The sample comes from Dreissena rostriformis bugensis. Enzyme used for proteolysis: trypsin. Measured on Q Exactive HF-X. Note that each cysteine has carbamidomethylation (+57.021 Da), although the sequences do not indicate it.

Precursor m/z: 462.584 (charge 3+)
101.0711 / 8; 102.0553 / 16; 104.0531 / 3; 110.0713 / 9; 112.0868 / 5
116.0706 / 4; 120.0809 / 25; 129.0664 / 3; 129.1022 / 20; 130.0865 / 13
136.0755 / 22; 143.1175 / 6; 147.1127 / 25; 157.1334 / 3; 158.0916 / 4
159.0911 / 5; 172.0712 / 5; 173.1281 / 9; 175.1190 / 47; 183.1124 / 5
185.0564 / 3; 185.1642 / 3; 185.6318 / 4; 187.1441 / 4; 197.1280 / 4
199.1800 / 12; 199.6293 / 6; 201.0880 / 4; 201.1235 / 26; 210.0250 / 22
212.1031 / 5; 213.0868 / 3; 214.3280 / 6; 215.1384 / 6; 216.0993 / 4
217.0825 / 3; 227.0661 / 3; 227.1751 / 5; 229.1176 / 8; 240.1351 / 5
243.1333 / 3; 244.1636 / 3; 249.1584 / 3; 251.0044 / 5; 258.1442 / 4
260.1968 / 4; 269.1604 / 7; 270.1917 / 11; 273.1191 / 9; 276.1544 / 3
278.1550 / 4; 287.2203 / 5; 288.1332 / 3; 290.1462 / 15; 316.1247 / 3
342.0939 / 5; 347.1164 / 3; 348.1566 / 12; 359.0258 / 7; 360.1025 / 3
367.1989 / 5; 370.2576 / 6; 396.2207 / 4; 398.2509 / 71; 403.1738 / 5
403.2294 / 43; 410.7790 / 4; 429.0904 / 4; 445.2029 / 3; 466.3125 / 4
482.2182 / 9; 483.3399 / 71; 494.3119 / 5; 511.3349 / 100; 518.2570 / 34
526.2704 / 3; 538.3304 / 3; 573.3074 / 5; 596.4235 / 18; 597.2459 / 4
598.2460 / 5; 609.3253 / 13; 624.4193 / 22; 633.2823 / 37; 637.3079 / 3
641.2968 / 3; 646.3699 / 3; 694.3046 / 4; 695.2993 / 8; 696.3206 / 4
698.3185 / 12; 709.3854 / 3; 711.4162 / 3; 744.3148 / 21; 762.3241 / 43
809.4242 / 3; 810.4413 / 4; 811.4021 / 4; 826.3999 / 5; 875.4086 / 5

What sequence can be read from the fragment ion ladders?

Charge 3+ and m/z 462.584 put the neutral mass of the precursor at 1384.730 Da.

y ions read from the C-terminal end; the starting point is water plus a proton (19.018):
y1 175.1190: +156.1012 = R
y2 290.1462: +115.0272 = D
y3 403.2294: +113.0832 = L/I
y4 518.2570: +115.0276 = D
y5 633.2823: +115.0253 = D
y6 762.3241: +129.0418 = E
y7 875.4086: +113.0845 = L/I
Intact peptide (MH+) less the final y ion: 510.33 = unidentified residues

b series, reading in from the N-terminus, initial value a proton (1.007):
b2 270.1917: +269.1844 = perhaps L/I + R (order unknown)
b3 398.2509: +128.0592 = Q
b4 511.3349: +113.0840 = L/I
b5 624.4193: +113.0844 = L/I

These steps get as far as [269.1844 Da]QLLEDDLDR, leaving the gaps open. L = Leu or Ile.

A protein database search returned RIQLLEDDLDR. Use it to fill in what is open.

269.1844: RI, 269.185 by calculation
Calculated mass 1384.731 Da; observed 1384.730 Da.

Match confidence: 99%
Annotated peaks:
175.1190 y1 +R
290.1462 y2 +D
403.2294 y3 +L
518.2570 y4 +D
633.2823 y5 +D
762.3241 y6 +E
875.4086 y7 +L
270.1917 b2 +RI
398.2509 b3 +Q
199.6293 b3^2+
511.3349 b4 +L
624.4193 b5 +L
158.0916 y1-17
273.1191 y2-17
744.3148 y6-18
494.3119 b4-17
370.2576 a3
483.3399 a4
596.4235 a5
199.1800 internal LL-28
201.1235 internal DL-28
215.1384 internal LE-28
227.1751 internal LL
229.1176 internal DL
243.1333 internal LE
342.0939 internal EDD-18
360.1025 internal EDD
101.0711 imm Q
102.0553 imm E
112.0868 imm R-17